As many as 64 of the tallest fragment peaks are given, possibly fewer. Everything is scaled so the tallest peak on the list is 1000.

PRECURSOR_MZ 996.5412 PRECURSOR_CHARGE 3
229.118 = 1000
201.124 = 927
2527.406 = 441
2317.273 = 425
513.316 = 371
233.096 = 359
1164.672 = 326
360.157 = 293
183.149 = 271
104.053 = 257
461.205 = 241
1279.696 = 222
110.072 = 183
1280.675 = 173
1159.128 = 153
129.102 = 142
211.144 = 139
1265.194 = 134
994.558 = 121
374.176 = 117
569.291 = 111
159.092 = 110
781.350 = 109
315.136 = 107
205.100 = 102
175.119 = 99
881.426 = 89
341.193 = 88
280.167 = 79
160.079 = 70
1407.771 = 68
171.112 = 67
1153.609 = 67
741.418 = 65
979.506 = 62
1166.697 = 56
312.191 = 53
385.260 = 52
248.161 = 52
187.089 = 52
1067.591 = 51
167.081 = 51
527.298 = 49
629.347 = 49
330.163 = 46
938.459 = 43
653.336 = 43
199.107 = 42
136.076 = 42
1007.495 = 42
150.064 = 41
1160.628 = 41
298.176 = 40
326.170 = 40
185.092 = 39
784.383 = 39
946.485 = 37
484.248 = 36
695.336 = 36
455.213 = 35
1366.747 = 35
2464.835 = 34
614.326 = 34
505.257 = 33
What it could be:
* DIMTPLPSIGVDVEIKN[+0.9840]GIGPVIDQPIR (good)
Mods: deamidation on N17; Formula: C133H223N33O42S; Calculated mass: 2986.6049 Da; Precursor error: -1.1 ppm; Bond coverage: 12 of 27; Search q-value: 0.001; From protein: Uroporphyrinogen decarboxylase (hemE, P32395); Location: 78-105; Organism: Bacillus subtilis; Measured neutral mass: 2986.602 Da; Residues the ladder does not order: D1-I2, P5-L6, P7-I15, G18-I19, G20-V22, I23-D24, P26-I27
Peak annotations: 229.118 [b2+], 201.124 [a2+], 2527.406 [y24+], 2317.273 [y22+], 513.316 [y4+], 233.096 [internal-MT], 1164.672 [y11+], 360.157 [b3+], 183.149 [internal-PL-CO], 104.053 [M immonium], 461.205 [b4+], 1279.696 [y12+], 1159.128 [y22++], 211.144 [internal-PL], 994.558 [y9+], 569.291 [internal-PSIGVD], 205.100 [internal-MT-CO], 175.119 [y1+], 280.167 [internal-LPS-H2O], 1407.771 [y13+], 171.112 [internal-IG], 741.418 [y6+], 312.191 [internal-TPL], 385.260 [y3+], 167.081 [internal-PS-H2O], 653.336 [b6-H2O+], 199.107 [internal-TP], 298.176 [internal-LPS], 185.092 [internal-PS]

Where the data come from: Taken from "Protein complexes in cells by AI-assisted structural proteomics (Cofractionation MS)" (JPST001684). Source species: Bacillus subtilis subsp. subtilis str. 168. Recorded for this sample: strain: 168. The proteins had been digested by trypsin. The peptides were measured on Q Exactive.